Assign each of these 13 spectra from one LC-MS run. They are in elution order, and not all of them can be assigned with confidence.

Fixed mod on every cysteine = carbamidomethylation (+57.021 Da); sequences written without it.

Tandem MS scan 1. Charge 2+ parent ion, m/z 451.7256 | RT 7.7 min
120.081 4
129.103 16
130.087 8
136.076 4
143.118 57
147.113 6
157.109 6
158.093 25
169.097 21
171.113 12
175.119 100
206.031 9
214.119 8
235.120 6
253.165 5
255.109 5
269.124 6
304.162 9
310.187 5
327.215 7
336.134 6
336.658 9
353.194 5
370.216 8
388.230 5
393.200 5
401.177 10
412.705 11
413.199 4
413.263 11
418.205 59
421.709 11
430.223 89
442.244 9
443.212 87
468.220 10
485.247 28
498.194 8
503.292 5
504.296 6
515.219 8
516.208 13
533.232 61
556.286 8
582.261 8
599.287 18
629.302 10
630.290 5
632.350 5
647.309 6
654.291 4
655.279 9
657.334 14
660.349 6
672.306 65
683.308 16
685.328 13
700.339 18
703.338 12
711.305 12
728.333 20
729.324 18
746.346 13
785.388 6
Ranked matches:
* (+43.01)-GIRDNER | high
Assignments:
- 157.109: y1-H2O
- 158.093: y1-NH3
- 175.119: y1
- 214.119: b2
- 304.162: y2
- 336.658: y5-NH3^2
- 353.194: b3-NH3
- 370.216: b3
- 393.200: y6-NH3^2
- 401.177: y3-NH3
- 418.205: y3
- 443.212: prec-NH3^2
- 468.220: b4-NH3
- 485.247: b4
- 515.219: y4-H2O
- 516.208: y4-NH3
- 533.232: y4
- 582.261: b5-NH3
- 599.287: b5
- 672.306: y5-NH3
- 700.339: a6
- 711.305: b6-NH3
- 728.333: b6
- 785.388: y6-NH3

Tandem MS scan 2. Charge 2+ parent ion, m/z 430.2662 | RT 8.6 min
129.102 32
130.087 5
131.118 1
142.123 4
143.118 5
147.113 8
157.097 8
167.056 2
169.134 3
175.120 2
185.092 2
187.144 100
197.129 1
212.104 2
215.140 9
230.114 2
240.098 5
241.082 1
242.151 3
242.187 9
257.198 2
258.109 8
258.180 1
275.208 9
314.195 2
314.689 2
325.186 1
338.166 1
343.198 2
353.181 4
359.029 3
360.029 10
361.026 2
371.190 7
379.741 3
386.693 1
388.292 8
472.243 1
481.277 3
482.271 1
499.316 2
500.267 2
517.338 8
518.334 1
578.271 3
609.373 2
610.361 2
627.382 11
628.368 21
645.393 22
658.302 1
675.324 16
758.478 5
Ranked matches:
* TLQELKK | high
Assignments:
- 129.102: y1-H2O
- 130.087: y1-NH3
- 147.113: y1
- 187.144: a2
- 197.129: b2-H2O
- 215.140: b2
- 230.114: QE-CO internal
- 240.098: QE-H2O internal
- 242.151: LQ internal
- 242.187: LK internal
- 257.198: y2-H2O
- 258.109: QE internal
- 258.180: y2-NH3
- 275.208: y2
- 314.195: y5-H2O^2
- 314.689: y5-NH3^2
- 325.186: b3-H2O
- 343.198: b3
- 353.181: LQE-H2O internal
- 371.190: LQE internal
- 379.741: y6^2
- 388.292: y3
- 472.243: b4
- 517.338: y4
- 627.382: y5-H2O
- 628.368: y5-NH3
- 645.393: y5
- 758.478: y6

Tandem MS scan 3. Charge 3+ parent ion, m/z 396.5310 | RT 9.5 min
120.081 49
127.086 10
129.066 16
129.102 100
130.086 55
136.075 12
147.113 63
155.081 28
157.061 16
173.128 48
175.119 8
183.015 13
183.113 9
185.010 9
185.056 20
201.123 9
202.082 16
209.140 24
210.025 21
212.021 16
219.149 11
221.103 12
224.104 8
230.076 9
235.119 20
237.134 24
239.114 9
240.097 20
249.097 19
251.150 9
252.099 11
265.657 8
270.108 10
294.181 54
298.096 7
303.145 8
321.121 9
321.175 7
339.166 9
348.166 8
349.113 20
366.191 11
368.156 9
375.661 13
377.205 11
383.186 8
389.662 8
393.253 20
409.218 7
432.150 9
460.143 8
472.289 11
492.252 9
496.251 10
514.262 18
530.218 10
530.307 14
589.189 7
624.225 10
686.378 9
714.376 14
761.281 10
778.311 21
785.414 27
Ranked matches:
* (+43.01)-KDNEQHVFK | moderate
* K(+43.01)DNEQHVFK | very low
Assignments (first sequence):
- 120.081: immonium F
- 129.102: y1-H2O
- 130.086: y1-NH3
- 147.113: y1
- 265.657: y4^2
- 270.108: b2-NH3
- 294.181: y2
- 321.175: y5-NH3^2
- 389.662: b6-NH3^2
- 393.253: y3
- 530.218: b4
- 530.307: y4
- 778.311: b6-NH3

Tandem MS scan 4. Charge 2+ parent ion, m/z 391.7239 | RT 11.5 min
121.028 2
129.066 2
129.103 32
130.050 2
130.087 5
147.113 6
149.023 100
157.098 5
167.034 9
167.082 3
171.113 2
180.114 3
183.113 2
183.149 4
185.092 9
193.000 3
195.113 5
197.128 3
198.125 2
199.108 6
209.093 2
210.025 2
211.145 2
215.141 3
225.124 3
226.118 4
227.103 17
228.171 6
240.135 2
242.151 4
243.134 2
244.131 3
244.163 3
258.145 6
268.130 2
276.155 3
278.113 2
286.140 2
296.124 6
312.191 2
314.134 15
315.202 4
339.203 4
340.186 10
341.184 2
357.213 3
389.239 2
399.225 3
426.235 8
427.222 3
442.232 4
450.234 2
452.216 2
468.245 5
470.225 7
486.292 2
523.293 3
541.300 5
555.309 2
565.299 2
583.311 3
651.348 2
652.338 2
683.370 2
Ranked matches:
* EKP(+15.99)PPAK | very low
* EKPP(+15.99)PAK | very low
Assignments (first sequence):
- 129.103: y1-H2O
- 130.087: y1-NH3
- 147.113: y1
- 240.135: b2-H2O
- 258.145: b2
- 315.202: y3
- 450.234: b4-H2O
- 468.245: b4
- 565.299: b5

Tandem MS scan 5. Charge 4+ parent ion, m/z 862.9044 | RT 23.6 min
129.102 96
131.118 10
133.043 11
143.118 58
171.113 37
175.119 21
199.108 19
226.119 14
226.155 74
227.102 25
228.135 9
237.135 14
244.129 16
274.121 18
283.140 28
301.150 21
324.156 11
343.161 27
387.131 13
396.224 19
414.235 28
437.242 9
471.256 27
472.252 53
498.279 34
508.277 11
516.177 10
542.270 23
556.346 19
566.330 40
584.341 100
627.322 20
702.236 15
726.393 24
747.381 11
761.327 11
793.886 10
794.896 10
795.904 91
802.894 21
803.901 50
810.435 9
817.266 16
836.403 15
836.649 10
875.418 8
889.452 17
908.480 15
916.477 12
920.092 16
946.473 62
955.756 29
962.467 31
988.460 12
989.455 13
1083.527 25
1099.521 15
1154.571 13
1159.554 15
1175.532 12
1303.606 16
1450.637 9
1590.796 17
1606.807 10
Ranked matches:
* AVGDKLPECEADDGCP(+15.99)KPPEIAHGYVEHSVR | low
* AVGDKLPECEADDGCPKP(+15.99)PEIAHGYVEHSVR | very low
Assignments (first sequence):
- 133.043: immonium C(cam)
- 143.118: a2
- 171.113: b2
- 175.119: y1
- 199.108: PE-CO internal
- 226.155: KP internal
- 227.102: PE internal
- 228.135: b3
- 244.129: DK internal
- 301.150: GDK internal
- 324.156: PPE internal
- 343.161: b4
- 387.131: PEC internal
- 414.235: GDKL internal
- 437.242: PPEI internal
- 471.256: b5
- 498.279: y4
- 508.277: PPEIA internal
- 516.177: PECE internal
- 542.270: y9^2
- 556.346: a6
- 566.330: b6-H2O
- 584.341: b6
- 627.322: y5
- 702.236: PECEAD internal
- 726.393: y6
- 747.381: y13^2
- 795.904: y14^2
- 810.435: b8
- 889.452: y7
- 916.477: y16^2
- 946.473: y8
- 955.756: y25^3
- 1083.527: y9
- 1154.571: y10
- 1590.796: y14

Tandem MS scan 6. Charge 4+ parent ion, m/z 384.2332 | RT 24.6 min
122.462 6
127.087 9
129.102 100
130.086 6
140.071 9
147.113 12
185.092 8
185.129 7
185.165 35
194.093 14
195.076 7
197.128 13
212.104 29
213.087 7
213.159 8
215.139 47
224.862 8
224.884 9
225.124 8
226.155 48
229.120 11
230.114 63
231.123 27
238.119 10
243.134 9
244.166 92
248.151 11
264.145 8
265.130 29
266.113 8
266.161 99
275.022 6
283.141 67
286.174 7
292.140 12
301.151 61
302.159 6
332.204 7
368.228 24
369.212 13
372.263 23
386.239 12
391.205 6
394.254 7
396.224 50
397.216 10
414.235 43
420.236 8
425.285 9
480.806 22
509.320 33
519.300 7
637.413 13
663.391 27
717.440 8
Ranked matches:
* AQTKAPPKPARAAPK via the M+2 peak | low
Assignments:
- 129.102: y1-H2O
- 130.086: y1-NH3
- 147.113: y1
- 226.155: y2-H2O
- 244.166: y2
- 283.141: b3-H2O
- 301.151: b3
- 368.228: y4-H2O
- 369.212: y4-NH3
- 386.239: y4

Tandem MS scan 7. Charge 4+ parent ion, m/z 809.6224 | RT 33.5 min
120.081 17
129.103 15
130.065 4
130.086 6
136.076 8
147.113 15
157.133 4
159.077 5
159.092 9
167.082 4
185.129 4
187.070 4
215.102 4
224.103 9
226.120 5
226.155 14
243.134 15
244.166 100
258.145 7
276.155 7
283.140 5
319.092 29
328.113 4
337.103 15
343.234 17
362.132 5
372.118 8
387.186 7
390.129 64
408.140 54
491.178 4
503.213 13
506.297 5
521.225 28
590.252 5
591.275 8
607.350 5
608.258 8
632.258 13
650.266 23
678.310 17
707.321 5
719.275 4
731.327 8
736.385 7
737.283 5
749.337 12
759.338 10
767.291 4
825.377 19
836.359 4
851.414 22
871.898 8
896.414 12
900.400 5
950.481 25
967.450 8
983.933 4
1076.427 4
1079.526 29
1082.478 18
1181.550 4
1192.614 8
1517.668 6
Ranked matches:
* DGW(+15.99)HSWPIAHQWPQGPSAVDAAFSWEEK | very low
* DGWHSW(+15.99)PIAHQWPQGPSAVDAAFSWEEK | very low
Assignments (first sequence):
- 120.081: immonium F
- 129.103: y1-H2O
- 130.086: y1-NH3
- 147.113: y1
- 159.092: immonium W
- 258.145: y2-H2O
- 276.155: y2
- 283.140: PQG internal
- 387.186: y3-H2O
- 591.275: y4
- 678.310: y5
- 759.338: b12^2
- 767.291: b6-H2O
- 825.377: y6
- 871.898: b14^2
- 896.414: y7
- 900.400: b15^2
- 967.450: y8
- 983.933: b17-NH3^2
- 1082.478: y9
- 1181.550: y10
- 1517.668: b12

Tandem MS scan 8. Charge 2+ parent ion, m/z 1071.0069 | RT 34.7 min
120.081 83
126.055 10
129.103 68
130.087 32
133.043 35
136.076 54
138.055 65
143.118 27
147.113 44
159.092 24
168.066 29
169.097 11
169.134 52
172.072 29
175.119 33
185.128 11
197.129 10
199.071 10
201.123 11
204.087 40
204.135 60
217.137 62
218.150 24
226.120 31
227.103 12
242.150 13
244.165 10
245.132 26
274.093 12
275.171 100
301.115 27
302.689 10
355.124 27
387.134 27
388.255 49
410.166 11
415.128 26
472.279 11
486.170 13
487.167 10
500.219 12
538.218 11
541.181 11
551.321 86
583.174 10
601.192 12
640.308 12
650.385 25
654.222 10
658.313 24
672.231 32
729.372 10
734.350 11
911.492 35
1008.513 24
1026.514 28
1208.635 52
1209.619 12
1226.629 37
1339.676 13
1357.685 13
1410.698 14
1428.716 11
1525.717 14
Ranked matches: unassigned

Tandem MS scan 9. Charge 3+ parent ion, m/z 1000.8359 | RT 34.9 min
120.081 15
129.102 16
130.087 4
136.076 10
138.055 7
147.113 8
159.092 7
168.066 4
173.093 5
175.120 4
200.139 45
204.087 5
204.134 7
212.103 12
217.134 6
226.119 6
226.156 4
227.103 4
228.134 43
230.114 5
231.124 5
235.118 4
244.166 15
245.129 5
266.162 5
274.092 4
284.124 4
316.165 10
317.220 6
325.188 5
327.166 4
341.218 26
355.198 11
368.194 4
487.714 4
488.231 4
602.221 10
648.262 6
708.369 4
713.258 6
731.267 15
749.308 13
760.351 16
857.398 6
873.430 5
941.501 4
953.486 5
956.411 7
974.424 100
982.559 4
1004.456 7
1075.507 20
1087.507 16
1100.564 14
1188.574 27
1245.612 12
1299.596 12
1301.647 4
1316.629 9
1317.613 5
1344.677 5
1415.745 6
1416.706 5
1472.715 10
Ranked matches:
* NILPEKEEFPFALGVQTLPQTCDEPK | very high
Assignments:
- 120.081: immonium F
- 129.102: y1-H2O
- 130.087: y1-NH3
- 147.113: y1
- 200.139: a2
- 212.103: QT-H2O internal
- 217.134: FP-CO internal
- 226.119: PQ internal
- 226.156: y2-H2O
- 227.103: PE internal
- 228.134: b2
- 230.114: QT internal
- 244.166: y2
- 245.129: FP internal
- 316.165: PFA internal
- 327.166: PQT internal
- 341.218: b3
- 355.198: y3-H2O
- 487.714: y8^2
- 488.231: y4
- 602.221: PQTCD internal
- 648.262: y5
- 708.369: b12^2
- 731.267: PQTCDE internal
- 749.308: y6
- 760.351: PEKEEF internal
- 953.486: b8
- 956.411: y8-H2O
- 974.424: y8
- 1087.507: y9
- 1100.564: b9
- 1188.574: y10
- 1299.596: y11-NH3
- 1316.629: y11
- 1344.677: b11
- 1415.745: b12
- 1472.715: y13

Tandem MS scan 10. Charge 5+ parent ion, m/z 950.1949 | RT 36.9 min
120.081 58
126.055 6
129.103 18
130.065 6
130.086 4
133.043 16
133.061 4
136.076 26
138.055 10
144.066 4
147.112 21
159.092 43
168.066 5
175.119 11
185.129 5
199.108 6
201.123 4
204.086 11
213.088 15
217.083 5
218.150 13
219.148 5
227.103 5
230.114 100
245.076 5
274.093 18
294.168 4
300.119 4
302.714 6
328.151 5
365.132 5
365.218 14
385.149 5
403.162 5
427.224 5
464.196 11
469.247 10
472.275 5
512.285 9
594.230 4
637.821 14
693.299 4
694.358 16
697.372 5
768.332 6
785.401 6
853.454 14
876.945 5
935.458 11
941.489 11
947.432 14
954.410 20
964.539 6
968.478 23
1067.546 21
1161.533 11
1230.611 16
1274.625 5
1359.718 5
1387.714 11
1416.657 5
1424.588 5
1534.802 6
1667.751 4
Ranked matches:
* DTWVEHWPEEDECQDEENQKQCQDLGAFTESMVVFGCPN via the M+3 peak | low
Assignments:
- 120.081: immonium F
- 133.043: immonium C(cam)
- 133.061: y1
- 159.092: immonium W
- 213.088: y2-NH3
- 217.083: b2
- 230.114: y2
- 385.149: b3-H2O
- 403.162: b3
- 464.196: VFGC internal
- 594.230: y5
- 693.299: y6
- 768.332: b6
- 954.410: b7
- 1424.588: b11

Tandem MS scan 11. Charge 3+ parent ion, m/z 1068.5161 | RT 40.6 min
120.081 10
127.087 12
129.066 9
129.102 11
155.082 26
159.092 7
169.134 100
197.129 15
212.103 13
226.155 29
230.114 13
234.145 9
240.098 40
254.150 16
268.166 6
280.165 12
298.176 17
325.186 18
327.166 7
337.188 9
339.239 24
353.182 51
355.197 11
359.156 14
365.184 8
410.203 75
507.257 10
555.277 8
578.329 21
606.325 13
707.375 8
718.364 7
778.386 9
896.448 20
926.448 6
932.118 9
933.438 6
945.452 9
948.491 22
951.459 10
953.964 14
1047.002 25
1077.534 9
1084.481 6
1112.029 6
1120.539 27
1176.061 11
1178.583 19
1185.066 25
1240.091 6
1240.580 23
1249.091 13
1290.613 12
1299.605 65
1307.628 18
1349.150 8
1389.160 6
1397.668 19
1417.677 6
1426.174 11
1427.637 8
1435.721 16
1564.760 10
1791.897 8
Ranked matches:
* (-18.01)-EQLGPVTQEFWDNLEKETEGLRQEMSK | moderate
Assignments:
- 120.081: immonium F
- 127.087: GP-CO internal
- 129.102: y1-H2O
- 155.082: GP internal
- 159.092: immonium W
- 169.134: PV-CO internal
- 197.129: PV internal
- 212.103: a2
- 230.114: TQ internal
- 234.145: y2
- 240.098: b2
- 254.150: GPV internal
- 268.166: LGP internal
- 280.165: PVT-H2O internal
- 298.176: PVT internal
- 325.186: a3
- 353.182: b3
- 355.197: GPVT internal
- 359.156: TQE internal
- 365.184: y3
- 410.203: b4
- 507.257: b5
- 555.277: PVTQE internal
- 578.329: a6
- 606.325: b6
- 707.375: b7
- 718.364: y12^2
- 778.386: y6
- 896.448: y15^2
- 945.452: y16-NH3^2
- 948.491: y8
- 953.964: y16^2
- 1047.002: y17^2
- 1077.534: y9
- 1112.029: y18-NH3^2
- 1120.539: y18^2
- 1176.061: y19-H2O^2
- 1178.583: y10
- 1185.066: y19^2
- 1240.091: y20-H2O^2
- 1240.580: y20-NH3^2
- 1249.091: y20^2
- 1290.613: y11-NH3
- 1299.605: y21^2
- 1307.628: y11
- 1349.150: y22^2
- 1389.160: y23-NH3^2
- 1397.668: y23^2
- 1417.677: y24-NH3^2
- 1426.174: y24^2
- 1435.721: y12
- 1564.760: y13
- 1791.897: y15

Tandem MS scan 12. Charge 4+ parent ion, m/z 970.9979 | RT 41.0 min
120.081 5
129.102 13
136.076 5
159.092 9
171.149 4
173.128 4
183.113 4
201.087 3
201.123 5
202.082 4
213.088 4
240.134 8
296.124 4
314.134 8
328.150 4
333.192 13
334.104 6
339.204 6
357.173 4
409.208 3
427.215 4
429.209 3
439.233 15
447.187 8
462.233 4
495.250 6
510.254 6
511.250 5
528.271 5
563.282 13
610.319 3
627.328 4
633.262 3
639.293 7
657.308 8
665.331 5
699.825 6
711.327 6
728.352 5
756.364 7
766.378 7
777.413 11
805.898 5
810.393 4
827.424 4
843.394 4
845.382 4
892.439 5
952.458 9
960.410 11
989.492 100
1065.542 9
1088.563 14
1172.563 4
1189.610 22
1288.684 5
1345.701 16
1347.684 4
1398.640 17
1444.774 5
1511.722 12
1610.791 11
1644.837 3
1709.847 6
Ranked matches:
* KYFPETWIW(+31.99)DLVVVNSAGVAEVGVTVPDTITEWK | high
Assignments:
- 120.081: immonium F
- 129.102: y1-H2O
- 136.076: immonium Y
- 159.092: immonium W
- 173.128: VT-CO internal
- 183.113: VT-H2O internal
- 201.087: AE internal
- 201.123: VT internal
- 202.082: NS internal
- 213.088: PD internal
- 296.124: PDT-H2O internal
- 314.134: PDT internal
- 328.150: PET internal
- 333.192: y2
- 334.104: W(+31.99)D internal
- 439.233: b3
- 447.187: IW(+31.99)D internal
- 462.233: y3
- 495.250: y8^2
- 528.271: PDTIT internal
- 563.282: y4
- 633.262: WIW(+31.99)D internal
- 657.308: PDTITE internal
- 665.331: b5
- 699.825: b10^2
- 756.364: b11^2
- 766.378: b6
- 777.413: y6
- 805.898: b12^2
- 845.382: PETWIW(+31.99) internal
- 892.439: y7
- 952.458: b7
- 989.492: y8
- 1065.542: b8
- 1088.563: y9
- 1189.610: y10
- 1288.684: y11
- 1345.701: y12
- 1398.640: b10
- 1444.774: y13
- 1511.722: b11
- 1610.791: b12
- 1644.837: y15
- 1709.847: b13

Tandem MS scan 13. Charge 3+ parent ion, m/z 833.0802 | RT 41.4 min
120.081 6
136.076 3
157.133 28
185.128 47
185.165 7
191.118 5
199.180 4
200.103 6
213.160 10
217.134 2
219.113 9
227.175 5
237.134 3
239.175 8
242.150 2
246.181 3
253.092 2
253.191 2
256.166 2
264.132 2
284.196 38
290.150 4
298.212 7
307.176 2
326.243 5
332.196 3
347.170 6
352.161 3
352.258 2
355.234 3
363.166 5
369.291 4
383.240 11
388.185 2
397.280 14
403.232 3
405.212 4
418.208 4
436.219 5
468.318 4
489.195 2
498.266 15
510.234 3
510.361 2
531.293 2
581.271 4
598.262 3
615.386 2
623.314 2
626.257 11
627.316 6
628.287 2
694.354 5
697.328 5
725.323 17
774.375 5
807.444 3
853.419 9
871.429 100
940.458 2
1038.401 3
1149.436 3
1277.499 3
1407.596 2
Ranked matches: unassigned

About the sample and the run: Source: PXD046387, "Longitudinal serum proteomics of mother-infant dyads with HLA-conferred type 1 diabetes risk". Organism(s): Homo sapiens. The sample: material: serum; clinical group: HLA-conferred type 1 diabetes risk. Proteins were digested with trypsin. The mass spectrometer used was Q Exactive HF, with HCD as the fragmentation method.